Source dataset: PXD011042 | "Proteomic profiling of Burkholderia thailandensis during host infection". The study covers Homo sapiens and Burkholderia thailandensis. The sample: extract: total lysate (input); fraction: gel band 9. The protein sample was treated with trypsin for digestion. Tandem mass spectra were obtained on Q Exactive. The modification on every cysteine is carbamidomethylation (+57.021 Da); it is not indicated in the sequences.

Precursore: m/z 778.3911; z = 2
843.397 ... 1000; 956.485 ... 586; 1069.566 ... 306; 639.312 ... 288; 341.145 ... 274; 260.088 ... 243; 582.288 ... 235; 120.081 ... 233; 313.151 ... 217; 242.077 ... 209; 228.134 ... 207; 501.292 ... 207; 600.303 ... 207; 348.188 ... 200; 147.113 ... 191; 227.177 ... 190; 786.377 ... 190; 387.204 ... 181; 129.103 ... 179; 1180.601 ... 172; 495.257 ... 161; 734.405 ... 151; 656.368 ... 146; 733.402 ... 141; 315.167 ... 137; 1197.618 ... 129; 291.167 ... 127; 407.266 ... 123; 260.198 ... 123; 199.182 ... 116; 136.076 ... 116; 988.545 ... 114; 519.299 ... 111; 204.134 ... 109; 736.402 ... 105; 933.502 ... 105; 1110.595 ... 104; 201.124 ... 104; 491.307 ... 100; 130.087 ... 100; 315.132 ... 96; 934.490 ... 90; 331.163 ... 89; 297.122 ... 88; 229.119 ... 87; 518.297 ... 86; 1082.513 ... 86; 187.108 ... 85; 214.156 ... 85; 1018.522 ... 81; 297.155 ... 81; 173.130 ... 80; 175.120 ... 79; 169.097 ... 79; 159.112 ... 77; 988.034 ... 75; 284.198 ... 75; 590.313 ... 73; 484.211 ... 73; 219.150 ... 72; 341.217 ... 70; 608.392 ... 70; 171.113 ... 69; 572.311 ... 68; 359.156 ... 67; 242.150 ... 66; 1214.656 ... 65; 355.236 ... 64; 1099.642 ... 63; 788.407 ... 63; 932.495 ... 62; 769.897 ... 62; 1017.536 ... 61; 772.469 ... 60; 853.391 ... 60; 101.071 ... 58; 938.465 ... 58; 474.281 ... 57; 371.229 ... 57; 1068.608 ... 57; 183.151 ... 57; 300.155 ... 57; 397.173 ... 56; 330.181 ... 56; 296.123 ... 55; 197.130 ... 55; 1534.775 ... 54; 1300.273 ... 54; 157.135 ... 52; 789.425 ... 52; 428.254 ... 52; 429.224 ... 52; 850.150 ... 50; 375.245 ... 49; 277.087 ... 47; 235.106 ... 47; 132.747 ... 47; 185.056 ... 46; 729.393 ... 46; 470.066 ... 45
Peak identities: immonium Q = 101.071; immonium F = 120.081; y1-H2O = 129.103; y1-NH3 = 130.087; y1 = 147.113; internal-IG = 171.113; y2-NH3 = 187.108; internal-LI-CO = 199.182; y2 = 204.134; internal-QL-CO = 214.156; internal-LI = 227.177; internal-VQ = 228.134; internal-SF = 235.106; b3-H2O = 242.077; internal-QL = 242.150; b3 = 260.088; internal-LIG = 284.198; y3 = 291.167; internal-SVQ-H2O = 297.155; internal-SVQ = 315.167; y4-H2O = 330.181; y4-NH3 = 331.163; b4-H2O = 341.145; internal-VQL = 341.217; y4 = 348.188; internal-QLI = 355.236; b4 = 359.156; internal-SVQL = 428.254; y5 = 495.257; y6 = 582.288; y12-H2O(2+) = 590.313; b6 = 600.303; y7 = 639.312; y8 = 786.377; y9 = 843.397; y10-H2O = 938.465; y10 = 956.485; y11 = 1069.566; y12-NH3 = 1180.601; y12 = 1197.618
ID: GDSVQLIGFGSFGSGK (confidence 0.99)
Modified residues: none; Molecular formula: C69H106N18O23; Monoisotopic mass: 1554.7678 Da; Intensity explained: 58%; Bonds covered: 13 of 15; Protein match: Bacterial DNA-binding family protein (C7S16_3582, A0AAW9D5C1); Protein's organism: Burkholderia thailandensis; Observed mass: 1554.768 Da